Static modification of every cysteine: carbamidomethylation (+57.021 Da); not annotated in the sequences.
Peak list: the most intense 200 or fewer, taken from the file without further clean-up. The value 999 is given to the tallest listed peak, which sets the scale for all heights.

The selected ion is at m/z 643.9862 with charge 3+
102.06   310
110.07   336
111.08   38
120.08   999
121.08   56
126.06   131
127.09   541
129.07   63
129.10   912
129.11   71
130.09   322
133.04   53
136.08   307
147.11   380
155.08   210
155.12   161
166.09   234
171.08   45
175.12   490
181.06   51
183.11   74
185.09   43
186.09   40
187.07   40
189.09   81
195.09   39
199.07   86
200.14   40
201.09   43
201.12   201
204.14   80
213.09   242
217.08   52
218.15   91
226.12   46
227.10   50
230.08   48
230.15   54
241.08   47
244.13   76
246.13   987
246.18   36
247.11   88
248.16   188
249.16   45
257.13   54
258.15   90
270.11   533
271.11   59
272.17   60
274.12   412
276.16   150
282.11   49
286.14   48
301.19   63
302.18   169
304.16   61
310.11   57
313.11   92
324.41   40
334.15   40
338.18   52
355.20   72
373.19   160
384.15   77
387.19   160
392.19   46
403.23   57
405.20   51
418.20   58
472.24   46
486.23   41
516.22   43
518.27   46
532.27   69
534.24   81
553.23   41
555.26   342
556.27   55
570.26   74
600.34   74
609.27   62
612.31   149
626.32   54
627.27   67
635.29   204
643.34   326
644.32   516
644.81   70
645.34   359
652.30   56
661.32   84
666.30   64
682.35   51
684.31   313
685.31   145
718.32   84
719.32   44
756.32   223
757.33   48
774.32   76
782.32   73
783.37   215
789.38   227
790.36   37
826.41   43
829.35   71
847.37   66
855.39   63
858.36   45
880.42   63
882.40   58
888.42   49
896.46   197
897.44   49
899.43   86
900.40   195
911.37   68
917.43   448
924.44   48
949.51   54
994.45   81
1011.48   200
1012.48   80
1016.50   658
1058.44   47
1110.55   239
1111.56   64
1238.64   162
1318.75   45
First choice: GPDLDGHKVDIVEHNER (99%)
Modifications: none
Elemental formula: C81H128N26O29
Intensity explained: 29%
Cleavages seen: 12 of 16
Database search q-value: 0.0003
Precursor neutral mass: 1928.937 Da
Residues the ladder does not order: G1-P2, L4-H7
Fragment annotation: y(1)+ +R (175.12), y(2)+ +E (304.16), y(3)+ +N (418.20), y(4)+ +H (555.26), y(5)+ +E (684.31), y(6)+ +V (783.37), y(6)++ (392.19), y(7)+ +I (896.46), y(8)+ +D (1011.48), y(9)+ +V (1110.55), y(10)+ +K (1238.64), b(2)+ +GP (155.08), b(3)+ +D (270.11), y(5)-H2O+ (666.30), y(8)-NH3+ (994.45), b(10)-H2O+ (1016.50), a(2)+ (127.09), int DGH (310.11), Imm-E (102.06), Imm-H (110.07), Imm-R (129.11), Imm-H iso1 (111.08), y(4)+ iso1 (556.27), y(5)+ iso1 (685.31), y(8)+ iso1 (1012.48), y(9)+ iso1 (1111.56)

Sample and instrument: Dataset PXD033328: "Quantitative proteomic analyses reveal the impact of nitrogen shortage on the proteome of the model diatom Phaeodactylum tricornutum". The biological material was derived from Phaeodactylum tricornutum. Experimental condition: strain: Pt1 CCMP2561; material: cells; time: 7 days. The proteins were cleaved with trypsin. Instrument: Q Exactive HF; fragmentation: HCD.